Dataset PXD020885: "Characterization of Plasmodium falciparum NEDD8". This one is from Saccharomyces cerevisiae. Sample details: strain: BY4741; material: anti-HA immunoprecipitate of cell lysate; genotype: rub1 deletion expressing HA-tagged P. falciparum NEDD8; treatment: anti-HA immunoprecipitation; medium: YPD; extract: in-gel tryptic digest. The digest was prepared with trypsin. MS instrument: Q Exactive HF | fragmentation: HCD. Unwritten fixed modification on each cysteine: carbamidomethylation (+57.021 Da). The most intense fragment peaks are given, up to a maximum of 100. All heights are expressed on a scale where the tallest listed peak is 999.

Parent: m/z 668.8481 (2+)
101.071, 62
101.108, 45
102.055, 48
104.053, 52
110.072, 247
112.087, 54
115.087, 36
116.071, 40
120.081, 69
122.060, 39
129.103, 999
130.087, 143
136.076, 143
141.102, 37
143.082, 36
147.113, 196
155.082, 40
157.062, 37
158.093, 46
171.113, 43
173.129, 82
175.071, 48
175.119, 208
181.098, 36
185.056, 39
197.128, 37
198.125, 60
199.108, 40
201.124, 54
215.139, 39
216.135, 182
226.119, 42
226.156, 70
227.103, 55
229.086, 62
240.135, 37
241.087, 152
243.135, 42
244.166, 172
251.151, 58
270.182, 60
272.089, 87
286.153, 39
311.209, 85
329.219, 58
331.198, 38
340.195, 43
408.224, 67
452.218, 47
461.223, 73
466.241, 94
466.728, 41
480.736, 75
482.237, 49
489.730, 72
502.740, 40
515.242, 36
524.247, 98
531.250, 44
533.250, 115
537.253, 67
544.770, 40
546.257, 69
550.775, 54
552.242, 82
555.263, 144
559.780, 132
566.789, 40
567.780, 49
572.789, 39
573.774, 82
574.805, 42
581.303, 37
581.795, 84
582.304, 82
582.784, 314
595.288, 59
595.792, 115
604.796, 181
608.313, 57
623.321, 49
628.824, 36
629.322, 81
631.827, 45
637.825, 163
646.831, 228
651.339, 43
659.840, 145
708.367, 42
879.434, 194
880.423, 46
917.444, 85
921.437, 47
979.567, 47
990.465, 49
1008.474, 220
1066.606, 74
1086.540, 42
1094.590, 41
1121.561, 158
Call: SKLEGNIEYQR
Assignment confidence: 0.99
Mods: none | Molecular formula: C57H93N17O20 | Share of listed intensity explained: 25% | Bond coverage: 7 of 10 | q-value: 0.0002 | Organism: Saccharomyces cerevisiae | Observed mass: 1335.682 Da | Stretches of unproven order: S1-K2, G5-N6, Y9-Q10
Interpreted peaks:
  101.071 immonium Q
  101.108 immonium K
  102.055 immonium E
  112.087 immonium R-NH3
  136.076 immonium Y
  158.093 y1-NH3
  175.119 y1
  198.125 b2-H2O
  199.108 b2-NH3
  216.135 b2
  286.153 y2-NH3
  311.209 b3-H2O
  329.219 b3
  466.241 y3
  572.789 b10-H2O^2
  581.795 b10^2
  595.288 y4
  629.322 b6
  659.840 precursor-H2O^2
  708.367 y5
  879.434 y7
  990.465 y8-H2O
  1008.474 y8
  1121.561 y9